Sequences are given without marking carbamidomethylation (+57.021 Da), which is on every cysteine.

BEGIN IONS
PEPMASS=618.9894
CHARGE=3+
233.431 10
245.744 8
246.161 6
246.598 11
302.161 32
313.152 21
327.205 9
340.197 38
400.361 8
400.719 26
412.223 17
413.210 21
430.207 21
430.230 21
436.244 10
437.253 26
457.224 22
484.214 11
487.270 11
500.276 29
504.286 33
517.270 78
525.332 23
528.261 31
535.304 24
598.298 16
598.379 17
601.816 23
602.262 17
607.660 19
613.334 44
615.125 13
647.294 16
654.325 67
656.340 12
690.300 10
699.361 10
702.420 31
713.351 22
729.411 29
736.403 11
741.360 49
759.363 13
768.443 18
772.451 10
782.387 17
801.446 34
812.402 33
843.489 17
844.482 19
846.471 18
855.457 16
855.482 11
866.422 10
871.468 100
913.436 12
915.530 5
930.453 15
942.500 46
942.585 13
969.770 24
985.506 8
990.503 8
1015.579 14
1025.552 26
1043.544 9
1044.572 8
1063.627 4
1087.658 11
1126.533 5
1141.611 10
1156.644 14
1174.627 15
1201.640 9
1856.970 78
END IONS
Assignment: FTVRPAGAAATASHSPASR
Assignment confidence: high, 99%
Modified residues: none
Molecular formula: C79H127N27O25
Theoretical neutral mass: 1853.9496 Da
Error: -1.8 ppm
Share of listed intensity explained: 42%
Cleavages seen: 10 of 18
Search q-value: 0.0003
Organism: Mus musculus
Order not fixed by the main ion series: F1-R4, P5-G7, P16-R19
Explained peaks: 400.719 -> b(8)^2, 412.223 -> y(4)-H2O, 413.210 -> y(4)-NH3, 430.230 -> y(4), 436.244 -> b(9)^2, 457.224 -> y(9)^2, 487.270 -> b(4)-NH3, 504.286 -> b(4), 517.270 -> y(5), 528.261 -> y(11)^2, 654.325 -> y(6), 713.351 -> b(15)^2, 729.411 -> b(7), 741.360 -> y(7), 812.402 -> y(8), 871.468 -> b(9), 913.436 -> y(9), 942.500 -> b(10), 1025.552 -> b(11)-H2O, 1043.544 -> b(11), 1126.533 -> y(12), 1201.640 -> b(13)

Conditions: The sample is from Mus musculus. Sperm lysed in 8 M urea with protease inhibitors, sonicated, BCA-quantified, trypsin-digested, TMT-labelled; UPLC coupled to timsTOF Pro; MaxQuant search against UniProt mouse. Conditions of this sample: material: sperm from caudal epididymis; time: 8 weeks old; multiplexed genotypes: Tmem232 knockout and wild type. Digested with trypsin. Instrument: timsTOF Pro. Where isotope peaks gave a fragment's charge, it was converted to its singly charged m/z.